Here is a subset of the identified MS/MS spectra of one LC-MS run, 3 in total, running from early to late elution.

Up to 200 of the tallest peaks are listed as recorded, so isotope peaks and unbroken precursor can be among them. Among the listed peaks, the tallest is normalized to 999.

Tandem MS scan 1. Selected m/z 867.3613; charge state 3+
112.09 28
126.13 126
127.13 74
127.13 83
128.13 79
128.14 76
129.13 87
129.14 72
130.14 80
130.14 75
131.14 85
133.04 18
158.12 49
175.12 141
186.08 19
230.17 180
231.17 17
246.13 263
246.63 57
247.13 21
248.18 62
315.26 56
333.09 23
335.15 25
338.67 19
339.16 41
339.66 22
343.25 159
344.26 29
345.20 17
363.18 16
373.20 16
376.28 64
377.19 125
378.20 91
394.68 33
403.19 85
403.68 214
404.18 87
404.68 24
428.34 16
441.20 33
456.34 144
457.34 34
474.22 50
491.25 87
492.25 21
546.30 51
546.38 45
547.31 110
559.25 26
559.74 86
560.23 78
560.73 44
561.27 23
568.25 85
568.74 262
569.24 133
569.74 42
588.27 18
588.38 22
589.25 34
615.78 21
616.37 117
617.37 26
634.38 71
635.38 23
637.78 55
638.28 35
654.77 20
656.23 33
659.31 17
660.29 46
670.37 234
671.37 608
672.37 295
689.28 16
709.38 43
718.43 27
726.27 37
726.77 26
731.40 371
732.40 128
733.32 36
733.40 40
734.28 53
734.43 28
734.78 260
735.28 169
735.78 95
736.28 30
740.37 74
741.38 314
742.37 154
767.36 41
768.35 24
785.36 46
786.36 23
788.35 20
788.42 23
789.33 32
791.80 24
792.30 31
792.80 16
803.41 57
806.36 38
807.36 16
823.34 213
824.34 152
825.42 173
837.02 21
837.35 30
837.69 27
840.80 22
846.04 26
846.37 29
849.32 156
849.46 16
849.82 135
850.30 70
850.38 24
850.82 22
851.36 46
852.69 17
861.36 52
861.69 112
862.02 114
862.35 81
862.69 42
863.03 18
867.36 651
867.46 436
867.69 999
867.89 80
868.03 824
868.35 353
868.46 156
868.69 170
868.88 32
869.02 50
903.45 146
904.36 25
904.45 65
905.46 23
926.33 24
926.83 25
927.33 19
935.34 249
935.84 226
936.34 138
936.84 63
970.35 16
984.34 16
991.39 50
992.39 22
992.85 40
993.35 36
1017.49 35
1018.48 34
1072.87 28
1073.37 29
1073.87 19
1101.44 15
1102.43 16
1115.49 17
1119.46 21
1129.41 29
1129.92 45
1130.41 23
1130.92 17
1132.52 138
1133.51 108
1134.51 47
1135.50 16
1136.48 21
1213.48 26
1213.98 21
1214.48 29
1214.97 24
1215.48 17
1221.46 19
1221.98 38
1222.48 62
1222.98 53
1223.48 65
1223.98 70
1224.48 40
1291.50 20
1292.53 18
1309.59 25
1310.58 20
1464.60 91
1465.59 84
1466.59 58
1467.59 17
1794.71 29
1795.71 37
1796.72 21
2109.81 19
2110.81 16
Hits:
* (+229.16)-LLC(+57.02)N(+0.98)GDNDC(+57.02)GDQSDEAN(+0.98)C(+57.02)RR, 0.99
PTMs: a TMT 6/10/11-plex tag on the N-terminus, carbamidomethylation on C3, deamidation on N4, carbamidomethylation on C9, deamidation on N17 and carbamidomethylation on C18 | Backbone bonds with an ion: 14 of 19 | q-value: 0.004 | Precursor neutral mass: 2599.062 Da
Labelled peaks: 112.09 [imm(R-17)]; 126.13 [reporter]; 127.13 [reporter]; 127.13 [reporter]; 128.13 [reporter]; 128.14 [reporter]; 129.13 [reporter]; 129.14 [reporter]; 130.14 [reporter]; 130.14 [reporter]; 131.14 [reporter]; 133.04 [imm(C(cam))]; 175.12 [y1]; 230.17 [cleaved tag]; 231.17 [cleaved tag isotope]; 246.13 [y3^2]; 246.63 [y3^2 isotope]; 247.13 [y3^2 2nd isotope]; 315.26 [a1]; 333.09 [int C(+57.02)N(+0.98)G]; 339.16 [y5^2]; 339.66 [y5^2 isotope]; 343.25 [b1]; 344.26 [b1 isotope]; 394.68 [y6-18^2]; 403.68 [y6^2]; 404.18 [y6^2 isotope]; 404.68 [y6^2 2nd isotope]; 428.34 [a2]; 456.34 [b2]; 457.34 [b2 isotope]; 474.22 [y3-17]; 491.25 [y3]; 492.25 [y3 isotope]; 559.74 [y9-18^2]; 560.23 [y9-17^2]; 560.73 [y9-17^2 isotope]; 568.74 [y9^2]; 569.24 [y9^2 isotope]; 569.74 [y9^2 2nd isotope]; 588.27 [y4-18]; 588.38 [a3]; 589.25 [y4-17]; 616.37 [b3]; 617.37 [b3 isotope]; 654.77 [y11^2]; 660.29 [y5-17]; 726.27 [y12-17^2]; 726.77 [y12-17^2 isotope]; 731.40 [b4]; 732.40 [b4 isotope]; 733.40 [b4 2nd isotope]; 734.78 [y12^2]; 735.28 [y12^2 isotope]; 735.78 [y12^2 2nd isotope]; 736.28 [y12^2 3rd isotope]; 788.35 [y6-18]; 788.42 [b5]; 789.33 [y6-17]; 806.36 [y6]; 840.80 [y14-17^2]; 849.32 [y14^2]; 849.82 [y14^2 isotope]; 861.36 [precursor-18^3]; 861.69 [precursor-17^3]; 862.02 [precursor-17^3 isotope]; 862.35 [precursor-17^3 2nd isotope]; 862.69 [precursor-17^3 3rd isotope]; 867.36 [precursor^3]; 867.69 [precursor^3 isotope]; 868.03 [precursor^3 2nd isotope]; 903.45 [b6]; 904.36 [y7-17]; 904.45 [b6 isotope]; 905.46 [b6 2nd isotope]; 926.33 [y16-18^2]; 926.83 [y16-18^2 isotope]; 927.33 [y16-18^2 2nd isotope]; 935.34 [y16^2]; 935.84 [y16^2 isotope]; 936.34 [y16^2 2nd isotope]; 936.84 [y16^2 3rd isotope]; 984.34 [y17-17^2]; 991.39 [y8-17]; 992.39 [y8-17 isotope]; 992.85 [y17^2]; 993.35 [y17^2 isotope]; 1017.49 [b7]; 1018.48 [b7 isotope]; 1072.87 [y18^2]; 1073.37 [y18^2 isotope]; 1073.87 [y18^2 2nd isotope]; 1115.49 [b8-17]; 1129.41 [y19^2]; 1129.92 [y19^2 isotope]; 1130.41 [y19^2 2nd isotope]; 1130.92 [y19^2 3rd isotope]; 1132.52 [b8]; 1133.51 [b8 isotope]; 1134.51 [b8 2nd isotope]; 1136.48 [y9]; 1213.48 [b19^2]; 1213.98 [b19^2 isotope]; 1214.48 [b19^2 2nd isotope]; 1291.50 [y11-17]; 1464.60 [b11]; 1465.59 [b11 isotope]; 1466.59 [b11 2nd isotope]; 1467.59 [b11 3rd isotope]; 1794.71 [b14]; 1795.71 [b14 isotope]; 1796.72 [b14 2nd isotope]; 2109.81 [b17]; 2110.81 [b17 isotope]

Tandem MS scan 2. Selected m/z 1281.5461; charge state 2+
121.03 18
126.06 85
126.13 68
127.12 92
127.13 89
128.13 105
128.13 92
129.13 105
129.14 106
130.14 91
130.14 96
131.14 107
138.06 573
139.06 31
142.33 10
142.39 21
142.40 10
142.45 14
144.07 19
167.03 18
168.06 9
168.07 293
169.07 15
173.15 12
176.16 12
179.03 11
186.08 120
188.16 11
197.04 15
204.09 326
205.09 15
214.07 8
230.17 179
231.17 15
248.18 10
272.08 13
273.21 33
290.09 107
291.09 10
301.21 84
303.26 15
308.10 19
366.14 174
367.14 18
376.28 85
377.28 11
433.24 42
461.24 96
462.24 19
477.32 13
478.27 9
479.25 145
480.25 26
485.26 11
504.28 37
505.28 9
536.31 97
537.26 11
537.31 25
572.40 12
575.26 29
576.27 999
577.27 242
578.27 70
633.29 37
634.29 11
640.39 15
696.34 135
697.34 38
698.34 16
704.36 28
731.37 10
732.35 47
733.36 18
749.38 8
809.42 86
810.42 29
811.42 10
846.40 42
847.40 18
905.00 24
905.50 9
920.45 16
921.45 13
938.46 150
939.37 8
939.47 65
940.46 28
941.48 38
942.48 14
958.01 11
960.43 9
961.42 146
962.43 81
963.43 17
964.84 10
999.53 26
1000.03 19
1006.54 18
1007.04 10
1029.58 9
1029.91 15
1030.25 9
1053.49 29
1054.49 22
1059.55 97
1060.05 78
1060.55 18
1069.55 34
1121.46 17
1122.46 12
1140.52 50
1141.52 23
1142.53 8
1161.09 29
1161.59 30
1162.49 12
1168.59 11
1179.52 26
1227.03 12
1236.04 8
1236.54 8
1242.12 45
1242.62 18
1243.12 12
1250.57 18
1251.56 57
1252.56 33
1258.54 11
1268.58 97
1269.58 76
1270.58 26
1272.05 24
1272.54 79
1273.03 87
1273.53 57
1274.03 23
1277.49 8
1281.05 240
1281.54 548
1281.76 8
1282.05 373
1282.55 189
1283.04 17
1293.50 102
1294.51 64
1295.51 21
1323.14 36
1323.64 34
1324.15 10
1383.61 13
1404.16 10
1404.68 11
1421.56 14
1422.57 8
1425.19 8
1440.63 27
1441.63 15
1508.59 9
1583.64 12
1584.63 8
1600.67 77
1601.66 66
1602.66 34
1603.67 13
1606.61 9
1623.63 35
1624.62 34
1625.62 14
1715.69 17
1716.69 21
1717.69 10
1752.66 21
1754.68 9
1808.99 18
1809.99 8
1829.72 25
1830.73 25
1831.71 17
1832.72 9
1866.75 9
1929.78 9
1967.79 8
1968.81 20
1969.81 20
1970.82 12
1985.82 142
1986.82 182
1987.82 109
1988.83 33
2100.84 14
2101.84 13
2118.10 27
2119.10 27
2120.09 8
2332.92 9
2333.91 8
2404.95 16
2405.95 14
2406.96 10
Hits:
* (+229.16)-AC(+57.02)N(+0.98)GVNDC(+57.02)GDQSDELC(+57.02)C(+57.02)K(+229.16) selected as M+1, 0.90
PTMs: a TMT 6/10/11-plex tag on the N-terminus, carbamidomethylation on C2, deamidation on N3, carbamidomethylation on C8, carbamidomethylation on C16, carbamidomethylation on C17 and a TMT 6/10/11-plex tag on K18 | Backbone bonds with an ion: 17 of 17 | Precursor neutral mass: 2561.078 Da (M+1 peak)
Labelled peaks: 126.13 [reporter]; 127.12 [reporter]; 127.13 [reporter]; 128.13 [reporter]; 128.13 [reporter]; 129.13 [reporter]; 129.14 [reporter]; 130.14 [reporter]; 130.14 [reporter]; 131.14 [reporter]; 230.17 [cleaved tag]; 231.17 [cleaved tag isotope]; 273.21 [a1]; 301.21 [b1]; 376.28 [y1]; 377.28 [y1 isotope]; 433.24 [a2]; 461.24 [b2]; 462.24 [b2 isotope]; 536.31 [y2]; 537.31 [y2 isotope]; 576.27 [b3]; 577.27 [b3 isotope]; 633.29 [b4]; 634.29 [b4 isotope]; 696.34 [y3]; 697.34 [y3 isotope]; 698.34 [y3 2nd isotope]; 704.36 [a5]; 732.35 [b5]; 733.36 [b5 isotope]; 809.42 [y4]; 810.42 [y4 isotope]; 846.40 [b6]; 847.40 [b6 isotope]; 920.45 [y5-18]; 921.45 [y5-18 isotope]; 938.46 [y5]; 939.47 [y5 isotope]; 940.46 [y5 2nd isotope]; 961.42 [b7]; 962.43 [b7 isotope]; 963.43 [b7 2nd isotope]; 1053.49 [y6]; 1054.49 [y6 isotope]; 1121.46 [b8]; 1122.46 [b8 isotope]; 1140.52 [y7]; 1141.52 [y7 isotope]; 1142.53 [y7 2nd isotope]; 1250.57 [y8-18]; 1251.56 [y8-17]; 1252.56 [y8-17 isotope]; 1268.58 [y8]; 1269.58 [y8 isotope]; 1270.58 [y8 2nd isotope]; 1272.05 [precursor-18^2]; 1272.54 [precursor-17^2]; 1273.03 [precursor-17^2 isotope]; 1273.53 [precursor-17^2 2nd isotope]; 1274.03 [precursor-17^2 3rd isotope]; 1281.05 [precursor^2]; 1281.54 [precursor^2 isotope]; 1282.05 [precursor^2 2nd isotope]; 1282.55 [precursor^2 3rd isotope]; 1293.50 [b10]; 1294.51 [b10 isotope]; 1295.51 [b10 2nd isotope]; 1383.61 [y9]; 1421.56 [b11]; 1422.57 [b11 isotope]; 1440.63 [y10]; 1441.63 [y10 isotope]; 1508.59 [b12]; 1583.64 [y11-17]; 1600.67 [y11]; 1601.66 [y11 isotope]; 1602.66 [y11 2nd isotope]; 1603.67 [y11 3rd isotope]; 1606.61 [b13-17]; 1623.63 [b13]; 1624.62 [b13 isotope]; 1625.62 [b13 2nd isotope]; 1715.69 [y12]; 1716.69 [y12 isotope]; 1717.69 [y12 2nd isotope]; 1752.66 [b14]; 1829.72 [y13]; 1830.73 [y13 isotope]; 1967.79 [y15-18]; 1968.81 [y15-17]; 1969.81 [y15-17 isotope]; 1970.82 [y15-17 2nd isotope]; 1985.82 [y15]; 1986.82 [y15 isotope]; 1987.82 [y15 2nd isotope]; 1988.83 [y15 3rd isotope]; 2100.84 [y16]; 2101.84 [y16 isotope]

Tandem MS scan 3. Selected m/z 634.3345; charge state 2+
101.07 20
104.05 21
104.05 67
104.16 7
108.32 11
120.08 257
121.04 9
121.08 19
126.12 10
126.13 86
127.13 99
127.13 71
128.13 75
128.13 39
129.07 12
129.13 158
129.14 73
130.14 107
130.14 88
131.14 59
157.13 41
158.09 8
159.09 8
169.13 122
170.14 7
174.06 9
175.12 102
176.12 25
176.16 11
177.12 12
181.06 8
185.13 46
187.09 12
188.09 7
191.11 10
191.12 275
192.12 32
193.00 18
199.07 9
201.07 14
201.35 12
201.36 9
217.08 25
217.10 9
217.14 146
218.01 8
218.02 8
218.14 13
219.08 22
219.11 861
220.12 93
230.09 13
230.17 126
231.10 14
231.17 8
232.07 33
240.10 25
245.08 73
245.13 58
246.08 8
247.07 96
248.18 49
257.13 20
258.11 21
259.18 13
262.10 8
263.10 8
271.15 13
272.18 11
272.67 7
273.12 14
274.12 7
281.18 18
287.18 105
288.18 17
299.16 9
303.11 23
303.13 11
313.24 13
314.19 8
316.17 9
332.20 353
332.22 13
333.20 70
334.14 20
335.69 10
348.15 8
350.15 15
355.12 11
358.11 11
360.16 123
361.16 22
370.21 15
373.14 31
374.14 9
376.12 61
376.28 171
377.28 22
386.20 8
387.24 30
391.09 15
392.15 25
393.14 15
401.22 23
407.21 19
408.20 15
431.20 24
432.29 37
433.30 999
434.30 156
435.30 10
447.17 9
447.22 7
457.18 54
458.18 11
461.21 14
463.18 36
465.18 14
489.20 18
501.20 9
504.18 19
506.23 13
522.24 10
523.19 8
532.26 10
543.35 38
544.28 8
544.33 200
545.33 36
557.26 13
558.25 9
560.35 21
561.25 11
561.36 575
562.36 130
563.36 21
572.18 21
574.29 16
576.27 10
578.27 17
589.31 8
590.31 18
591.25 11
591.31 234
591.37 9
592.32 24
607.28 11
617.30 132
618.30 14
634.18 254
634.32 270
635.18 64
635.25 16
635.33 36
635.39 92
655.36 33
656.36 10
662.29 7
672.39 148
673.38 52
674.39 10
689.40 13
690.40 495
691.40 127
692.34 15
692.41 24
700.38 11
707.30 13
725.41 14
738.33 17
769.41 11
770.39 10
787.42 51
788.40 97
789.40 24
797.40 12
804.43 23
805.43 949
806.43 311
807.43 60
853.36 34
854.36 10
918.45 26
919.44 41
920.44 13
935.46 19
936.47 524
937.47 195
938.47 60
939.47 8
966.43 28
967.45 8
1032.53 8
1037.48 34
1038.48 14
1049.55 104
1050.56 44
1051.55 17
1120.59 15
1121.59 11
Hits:
* FALMDEQGK(+229.16), 0.99
PTMs: a TMT 6/10/11-plex tag on K9 | Backbone bonds with an ion: 8 of 8 | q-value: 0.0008 | Precursor neutral mass: 1266.654 Da
Labelled peaks: 101.07 [imm(Q)]; 104.05 [imm(M)]; 120.08 [imm(F)]; 121.08 [imm(F) isotope]; 126.12 [reporter]; 126.13 [reporter]; 127.13 [reporter]; 127.13 [reporter]; 128.13 [reporter]; 128.13 [reporter]; 129.13 [reporter]; 129.14 [reporter]; 130.14 [reporter]; 130.14 [reporter]; 131.14 [reporter]; 157.13 [int AL-28]; 185.13 [int AL]; 191.12 [a2]; 192.12 [a2 isotope]; 217.08 [int DE-28]; 217.14 [int LM-28]; 218.14 [int LM-28 isotope]; 219.08 [int MD-28]; 219.11 [b2]; 220.12 [b2 isotope]; 230.17 [cleaved tag]; 231.17 [cleaved tag isotope]; 240.10 [int EQ-18]; 245.08 [int DE]; 245.13 [int LM]; 246.08 [int DE isotope]; 247.07 [int MD]; 258.11 [int EQ]; 314.19 [b3-18]; 316.17 [int ALM]; 332.20 [b3]; 333.20 [b3 isotope]; 355.12 [int DEQ-18]; 358.11 [int MDE-18]; 360.16 [int LMD]; 361.16 [int LMD isotope]; 373.14 [int DEQ]; 376.12 [int MDE]; 376.28 [y1]; 377.28 [y1 isotope]; 431.20 [int ALMD]; 433.30 [y2]; 434.30 [y2 isotope]; 435.30 [y2 2nd isotope]; 489.20 [int LMDE]; 504.18 [int MDEQ]; 543.35 [y3-18]; 544.33 [y3-17]; 545.33 [y3-17 isotope]; 561.36 [y3]; 562.36 [y3 isotope]; 563.36 [y3 2nd isotope]; 578.27 [b5]; 672.39 [y4-18]; 673.38 [y4-18 isotope]; 674.39 [y4-18 2nd isotope]; 690.40 [y4]; 691.40 [y4 isotope]; 692.41 [y4 2nd isotope]; 707.30 [b6]; 787.42 [y5-18]; 788.40 [y5-17]; 789.40 [y5-17 isotope]; 805.43 [y5]; 806.43 [y5 isotope]; 807.43 [y5 2nd isotope]; 918.45 [y6-18]; 919.44 [y6-17]; 920.44 [y6-17 isotope]; 936.47 [y6]; 937.47 [y6 isotope]; 938.47 [y6 2nd isotope]; 939.47 [y6 3rd isotope]; 1032.53 [y7-17]; 1049.55 [y7]; 1050.56 [y7 isotope]; 1051.55 [y7 2nd isotope]; 1120.59 [y8]; 1121.59 [y8 isotope]

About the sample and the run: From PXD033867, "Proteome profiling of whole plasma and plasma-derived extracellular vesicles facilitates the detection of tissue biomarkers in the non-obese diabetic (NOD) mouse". The sample was prepared from Mus musculus. Plasma from pre-diabetic NOD mice (a type 1 diabetes model) was profiled as whole depleted plasma and as plasma-derived extracellular vesicle fractions. The aim was to test whether parallel analysis increases proteome depth and helps find tissue-enriched proteins. Sample details: strain: NOD; fraction: HiRIEF fraction 01. Digestion of the proteins employed trypsin. These are HCD spectra acquired on Q Exactive HF.